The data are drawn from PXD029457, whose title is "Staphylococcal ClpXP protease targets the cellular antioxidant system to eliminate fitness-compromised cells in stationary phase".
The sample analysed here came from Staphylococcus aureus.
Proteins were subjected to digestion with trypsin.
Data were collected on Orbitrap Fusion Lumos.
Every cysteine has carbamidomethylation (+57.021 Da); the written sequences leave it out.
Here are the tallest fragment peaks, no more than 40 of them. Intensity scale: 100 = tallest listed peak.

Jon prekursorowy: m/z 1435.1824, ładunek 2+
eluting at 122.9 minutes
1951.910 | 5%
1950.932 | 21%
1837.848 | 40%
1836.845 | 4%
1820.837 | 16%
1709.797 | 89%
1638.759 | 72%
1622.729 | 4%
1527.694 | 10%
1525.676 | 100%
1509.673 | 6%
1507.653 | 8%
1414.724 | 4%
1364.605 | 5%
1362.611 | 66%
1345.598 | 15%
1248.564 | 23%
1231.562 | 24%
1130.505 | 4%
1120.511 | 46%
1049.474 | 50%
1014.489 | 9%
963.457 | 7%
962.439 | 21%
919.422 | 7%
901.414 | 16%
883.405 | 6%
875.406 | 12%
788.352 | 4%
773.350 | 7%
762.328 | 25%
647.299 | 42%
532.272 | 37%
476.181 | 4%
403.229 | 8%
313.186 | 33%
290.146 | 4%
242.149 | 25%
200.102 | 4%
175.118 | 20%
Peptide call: IQAMGTDTTLQALYNQASSIDDELDR (99%)
Mods: none
Chemical formula: C119H193N33O47S
Matched intensity: 88%
Source protein: Protein-arginine kinase (mcsB, P65205)
Residues the ladder does not order: I1-Q2, M4-T9
Fragment matches:
- y13+, 1525.676
- y15+, 1709.797
- y14+, 1638.759
- y12+, 1362.611
- y9+, 1049.474
- y10+, 1120.511
- y5+, 647.299
- y16+, 1837.848
- y4+, 532.272
- b3+, 313.186
- b2+, 242.149
- y6+, 762.328
- y11+, 1248.564
- y17+, 1950.932
- y8+, 962.439
- y1+, 175.118
- b9-H2O+, 901.414
- y16-NH3+, 1820.837
- y7+, 875.406
- b10-H2O+, 1014.489
- y3+, 403.229
- y13-H2O+, 1507.653
- b9+, 919.422
- y2+, 290.146
- int(QA), 200.102